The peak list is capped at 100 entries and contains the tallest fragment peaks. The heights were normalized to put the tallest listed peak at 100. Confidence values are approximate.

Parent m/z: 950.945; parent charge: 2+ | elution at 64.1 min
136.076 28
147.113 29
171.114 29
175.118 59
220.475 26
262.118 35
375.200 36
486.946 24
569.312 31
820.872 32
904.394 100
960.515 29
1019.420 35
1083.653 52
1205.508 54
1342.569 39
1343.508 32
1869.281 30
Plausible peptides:
1) GGFILAHWDGTPETEDR | 90%
PTMs: none
Chemical formula: C84H121N23O28
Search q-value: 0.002
Fragment matches: 904.394 (y8) | 175.118 (y1) | 1205.508 (y10) | 1342.569 (y11) | 375.200 (b4) | 1019.420 (y9) | 262.118 (b3)

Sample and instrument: Conditions of this sample: organism: human gut metagenome; material: feces; clinical group: healthy; extract: protein fraction from sequential DNA/RNA/protein extraction, in-gel tryptic digest. Protease used: trypsin. These spectra were measured on Q Exactive HF.